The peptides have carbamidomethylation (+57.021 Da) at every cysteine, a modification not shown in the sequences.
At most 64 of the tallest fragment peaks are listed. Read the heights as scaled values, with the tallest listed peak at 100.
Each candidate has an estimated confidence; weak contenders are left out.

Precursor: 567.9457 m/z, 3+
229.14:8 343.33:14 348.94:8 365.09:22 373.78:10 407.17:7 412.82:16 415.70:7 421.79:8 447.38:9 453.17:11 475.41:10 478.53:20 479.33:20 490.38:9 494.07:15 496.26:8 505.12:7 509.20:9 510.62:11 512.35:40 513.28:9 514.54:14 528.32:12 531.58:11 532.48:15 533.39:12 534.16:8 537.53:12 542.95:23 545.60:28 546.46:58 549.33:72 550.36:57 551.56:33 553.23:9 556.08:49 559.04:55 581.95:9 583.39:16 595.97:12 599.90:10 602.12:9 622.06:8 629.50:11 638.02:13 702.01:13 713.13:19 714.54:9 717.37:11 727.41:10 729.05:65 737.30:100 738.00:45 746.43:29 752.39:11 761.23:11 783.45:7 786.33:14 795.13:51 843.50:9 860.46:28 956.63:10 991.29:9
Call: IDAKN(+0.98)GLENYAFSMK (95%)
Modifications: deamidation on N5
Error: +4.3 ppm
Share of listed intensity explained: 29%
Measured neutral mass: 1700.815 Da
Order taken from the database: N5-E8, F12-S13, M14-K15
What each peak is: 229.14 [b2]; 373.78 [y6 2+]; 412.82 [b8-H2O 2+]; 512.35 [y4]; 513.28 [y4 M+1]; 583.39 [y5]; 595.97 [b11 2+]; 638.02 [y11 2+]; 702.01 [y12 2+]; 713.13 [b13 2+]; 737.30 [y13 2+]; 746.43 [y6]; 795.13 [y14 2+]; 860.46 [y7]; 956.63 [b9]

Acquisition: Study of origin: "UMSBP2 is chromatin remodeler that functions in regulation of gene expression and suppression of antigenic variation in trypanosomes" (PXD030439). Organism of origin: Trypanosoma brucei. The sample: material: cell lysate; treatment: affinity pull-down with TbUMSBP2 bait; extract: high-salt eluate, SDS-PAGE gel band, tryptic digest. Proteolytic enzyme: trypsin. Mass spectrometer: LTQ Orbitrap. Fragmentation method: CID. Fragment m/z values are accurate only to about 0.5.